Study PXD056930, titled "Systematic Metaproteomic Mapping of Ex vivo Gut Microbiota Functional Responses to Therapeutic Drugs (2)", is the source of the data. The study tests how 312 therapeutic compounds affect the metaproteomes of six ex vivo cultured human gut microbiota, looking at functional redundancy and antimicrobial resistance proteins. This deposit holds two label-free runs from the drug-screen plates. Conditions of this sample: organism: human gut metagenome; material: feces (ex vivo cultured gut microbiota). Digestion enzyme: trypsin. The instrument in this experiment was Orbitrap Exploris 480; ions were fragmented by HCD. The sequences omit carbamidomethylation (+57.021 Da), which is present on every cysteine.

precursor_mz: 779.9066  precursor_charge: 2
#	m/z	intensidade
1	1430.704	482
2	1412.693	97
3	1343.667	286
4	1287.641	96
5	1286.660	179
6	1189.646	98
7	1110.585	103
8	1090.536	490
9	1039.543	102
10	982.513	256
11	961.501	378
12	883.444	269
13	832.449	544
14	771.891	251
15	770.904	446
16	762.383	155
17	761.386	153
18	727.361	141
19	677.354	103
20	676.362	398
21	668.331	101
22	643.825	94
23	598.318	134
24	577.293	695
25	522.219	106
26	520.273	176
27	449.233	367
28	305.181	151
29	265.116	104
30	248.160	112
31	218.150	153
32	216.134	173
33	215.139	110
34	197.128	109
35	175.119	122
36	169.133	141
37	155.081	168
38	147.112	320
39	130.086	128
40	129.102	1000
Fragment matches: y1 +K at 147.112; y2 +T at 248.160; y3 +G at 305.181; y5 +GS at 449.233; y6 +A at 520.273; y7 +G at 577.293; y8 +V at 676.362; y10 +GV at 832.449; y11 +E at 961.501; y12 +E at 1090.536; y14 +PV at 1286.660; y14++ at 643.825; y15 +G at 1343.667; y16 +S at 1430.704; b2 +KS at 216.134; b6 at 598.318; b7 +E at 727.361; b9 +GV at 883.444; b10 +V at 982.513; b11 +G at 1039.543; b12 +A at 1110.585; b16 at 1412.693; y1-H2O at 129.102; y1-NH3 at 130.086; prec-H2O++ at 770.904; internal GP at 155.081; internal PV-CO at 169.133; internal PV at 197.128
Likeliest peptide: KSGPVEEGVVGAGSGTK (99%)
Share of listed intensity explained: 84%
Specificity: one end was not made by the enzyme
Order taken from the database: P4-V5, G8-V9, G13-S14